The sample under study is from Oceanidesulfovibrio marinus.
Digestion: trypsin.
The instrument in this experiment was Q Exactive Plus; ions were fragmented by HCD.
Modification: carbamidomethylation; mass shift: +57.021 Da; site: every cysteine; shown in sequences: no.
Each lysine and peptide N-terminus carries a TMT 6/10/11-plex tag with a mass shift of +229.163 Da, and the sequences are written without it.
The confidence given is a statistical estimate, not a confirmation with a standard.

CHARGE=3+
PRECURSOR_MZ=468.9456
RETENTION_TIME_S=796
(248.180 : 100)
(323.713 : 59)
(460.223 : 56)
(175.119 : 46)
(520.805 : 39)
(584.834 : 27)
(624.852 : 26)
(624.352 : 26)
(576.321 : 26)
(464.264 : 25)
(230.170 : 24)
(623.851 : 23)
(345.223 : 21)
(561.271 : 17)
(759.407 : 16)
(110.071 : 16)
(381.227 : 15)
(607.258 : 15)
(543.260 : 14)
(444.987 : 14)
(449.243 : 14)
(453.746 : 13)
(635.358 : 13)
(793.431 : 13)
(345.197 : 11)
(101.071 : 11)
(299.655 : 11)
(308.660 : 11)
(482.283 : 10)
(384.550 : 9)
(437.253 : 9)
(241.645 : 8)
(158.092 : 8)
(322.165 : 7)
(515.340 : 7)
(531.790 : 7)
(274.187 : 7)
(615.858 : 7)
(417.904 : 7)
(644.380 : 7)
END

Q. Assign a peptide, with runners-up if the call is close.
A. {"ITAEDNKR": "99%"}

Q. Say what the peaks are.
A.
175.119	y1
323.713	y3++
381.227	y4++
531.790	y7++
515.340	b3
644.380	b4
759.407	b5
615.858	b7++
158.092	y1-NH3
230.170	intact tag

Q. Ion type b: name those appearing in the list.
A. b3, b4, b5 and b7.